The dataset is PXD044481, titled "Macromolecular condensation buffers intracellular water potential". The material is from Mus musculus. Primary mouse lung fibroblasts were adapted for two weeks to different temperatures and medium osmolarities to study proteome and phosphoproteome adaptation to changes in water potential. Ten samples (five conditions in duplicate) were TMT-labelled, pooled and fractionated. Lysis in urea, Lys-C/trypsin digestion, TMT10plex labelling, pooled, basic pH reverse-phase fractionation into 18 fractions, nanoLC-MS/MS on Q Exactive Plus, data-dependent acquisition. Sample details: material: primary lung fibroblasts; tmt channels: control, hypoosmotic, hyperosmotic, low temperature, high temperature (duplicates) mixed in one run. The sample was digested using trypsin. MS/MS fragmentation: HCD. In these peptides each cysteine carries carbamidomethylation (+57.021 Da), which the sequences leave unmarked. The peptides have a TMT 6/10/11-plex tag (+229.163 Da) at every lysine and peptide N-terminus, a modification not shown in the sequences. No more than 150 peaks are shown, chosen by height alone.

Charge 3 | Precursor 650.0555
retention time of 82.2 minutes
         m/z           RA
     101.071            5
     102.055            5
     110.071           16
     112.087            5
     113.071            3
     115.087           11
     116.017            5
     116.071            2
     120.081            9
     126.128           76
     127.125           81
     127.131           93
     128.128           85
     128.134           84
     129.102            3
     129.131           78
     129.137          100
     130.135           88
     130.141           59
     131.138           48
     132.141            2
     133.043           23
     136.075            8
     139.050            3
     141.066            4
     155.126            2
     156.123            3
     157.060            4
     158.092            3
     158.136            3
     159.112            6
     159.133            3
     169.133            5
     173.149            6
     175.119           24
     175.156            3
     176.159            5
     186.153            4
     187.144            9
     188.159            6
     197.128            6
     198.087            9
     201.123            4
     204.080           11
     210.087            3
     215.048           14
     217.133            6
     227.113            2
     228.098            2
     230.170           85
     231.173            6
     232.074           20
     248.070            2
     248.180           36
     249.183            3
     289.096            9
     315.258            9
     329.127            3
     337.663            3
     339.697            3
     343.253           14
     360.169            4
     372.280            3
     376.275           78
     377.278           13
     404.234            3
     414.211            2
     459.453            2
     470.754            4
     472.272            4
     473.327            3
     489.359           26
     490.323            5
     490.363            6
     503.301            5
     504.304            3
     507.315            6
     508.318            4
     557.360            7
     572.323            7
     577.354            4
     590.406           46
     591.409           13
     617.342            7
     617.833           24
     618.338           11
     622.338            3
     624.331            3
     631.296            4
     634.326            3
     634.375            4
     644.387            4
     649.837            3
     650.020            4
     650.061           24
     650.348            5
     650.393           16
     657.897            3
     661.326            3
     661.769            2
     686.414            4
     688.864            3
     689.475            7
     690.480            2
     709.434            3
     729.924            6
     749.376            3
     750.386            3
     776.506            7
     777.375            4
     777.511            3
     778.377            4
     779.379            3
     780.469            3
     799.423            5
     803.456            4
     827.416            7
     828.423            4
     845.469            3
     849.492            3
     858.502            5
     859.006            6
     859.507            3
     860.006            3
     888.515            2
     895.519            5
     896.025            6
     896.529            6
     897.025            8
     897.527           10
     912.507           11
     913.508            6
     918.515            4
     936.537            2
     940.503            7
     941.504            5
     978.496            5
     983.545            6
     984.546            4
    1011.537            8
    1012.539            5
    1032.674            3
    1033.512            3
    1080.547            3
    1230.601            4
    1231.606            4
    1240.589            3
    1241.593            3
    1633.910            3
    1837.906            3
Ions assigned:
376.275 → y1
657.897 → y8^2+
686.414 → y9^2+
729.924 → y10^2+
803.456 → y11^2+
343.253 → b1
490.323 → b2
577.354 → b3
634.375 → b4
845.469 → b6
315.258 → a1
644.387 → precursor-17^3+
650.061 → precursor^3+
120.081 → F immonium
230.170 → tag ion
126.128 → tag reporter
127.125 → tag reporter
127.131 → tag reporter
128.128 → tag reporter
128.134 → tag reporter
129.131 → tag reporter
129.137 → tag reporter
130.135 → tag reporter
130.141 → tag reporter
131.138 → tag reporter
132.141 → tag reporter 13C
231.173 → tag ion 13C
377.278 → y1 13C
650.393 → precursor^3+ 13C
Best candidate: LFSGPNAANNKK (confidence 99%)
Calculated mass: 1947.1510 Da
Error: -3.3 ppm
Bond coverage: 6 of 11
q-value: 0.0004
From protein: Spermatid perinuclear RNA-binding protein (Strbp, Q91WM1)
Residues: 574-585
Species: Mus musculus
Probably mixed in: SSVNCPFSSQDMK [z=3] - b2 404.234, b3 503.301, y2 507.315, b4 617.342, y3 622.338, b5 777.375